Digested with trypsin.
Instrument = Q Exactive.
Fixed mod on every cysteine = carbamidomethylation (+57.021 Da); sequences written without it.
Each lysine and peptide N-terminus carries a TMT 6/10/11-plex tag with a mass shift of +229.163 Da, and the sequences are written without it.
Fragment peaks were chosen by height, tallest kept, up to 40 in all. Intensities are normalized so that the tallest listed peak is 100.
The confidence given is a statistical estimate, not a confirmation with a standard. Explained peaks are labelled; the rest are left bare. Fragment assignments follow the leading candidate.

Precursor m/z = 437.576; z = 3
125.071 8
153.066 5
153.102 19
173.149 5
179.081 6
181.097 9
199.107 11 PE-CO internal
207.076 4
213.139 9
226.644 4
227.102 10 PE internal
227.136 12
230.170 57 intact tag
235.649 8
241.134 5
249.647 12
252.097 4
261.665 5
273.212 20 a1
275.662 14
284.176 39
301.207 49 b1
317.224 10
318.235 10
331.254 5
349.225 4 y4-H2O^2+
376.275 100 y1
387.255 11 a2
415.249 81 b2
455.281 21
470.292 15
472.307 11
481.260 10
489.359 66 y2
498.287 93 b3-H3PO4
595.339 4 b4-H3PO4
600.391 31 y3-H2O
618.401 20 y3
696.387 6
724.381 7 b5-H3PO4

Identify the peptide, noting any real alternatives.
ANT[Phospho]PELK (99%)

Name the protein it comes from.
Protein ECT2 (ECT2, Q9H8V3), residues 357 to 363.